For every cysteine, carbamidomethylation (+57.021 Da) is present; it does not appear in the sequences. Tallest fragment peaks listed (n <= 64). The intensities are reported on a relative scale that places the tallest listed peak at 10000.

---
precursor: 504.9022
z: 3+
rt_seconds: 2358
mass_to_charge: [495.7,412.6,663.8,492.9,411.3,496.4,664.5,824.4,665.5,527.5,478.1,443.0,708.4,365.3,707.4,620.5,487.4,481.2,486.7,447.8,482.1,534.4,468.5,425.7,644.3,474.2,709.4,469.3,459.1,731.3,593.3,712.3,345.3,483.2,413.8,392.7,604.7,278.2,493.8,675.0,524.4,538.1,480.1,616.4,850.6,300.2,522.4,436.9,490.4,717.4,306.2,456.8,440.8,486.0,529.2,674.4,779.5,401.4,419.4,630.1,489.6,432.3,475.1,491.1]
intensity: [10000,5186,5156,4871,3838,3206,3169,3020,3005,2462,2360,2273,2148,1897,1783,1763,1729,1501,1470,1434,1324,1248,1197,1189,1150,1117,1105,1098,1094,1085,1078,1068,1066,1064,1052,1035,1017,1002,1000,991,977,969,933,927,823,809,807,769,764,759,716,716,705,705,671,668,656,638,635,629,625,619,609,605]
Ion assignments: {"y6++": 401.4, "y3+": 411.3, "y7++": 459.1, "y4+": 524.4, "y8++": 527.5, "y9++ or b10++": 620.5, "y10++": 663.8, "b6+": 712.3}
Ranking:
- GESWHDNYIHVR, near certain
PTMs: none | Formula: C67H93N21O20 | Error: -3.8 ppm | Share of listed intensity explained: 17% | Protein match: WD repeat-containing protein 90 (Wdr90, Q6ZPG2) | Protein positions: 272-283 | Neutral mass: 1511.685 Da | Order not fixed by the main ion series: G1-E2, S3-W4, N7-Y8, H10-R12

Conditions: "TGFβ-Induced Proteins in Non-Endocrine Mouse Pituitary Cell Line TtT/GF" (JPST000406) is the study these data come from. Biological source: Mus musculus. Proteolytic enzyme: trypsin. Measured on LTQ Orbitrap. Low-resolution MS/MS; allow 0.5 m/z on fragment masses.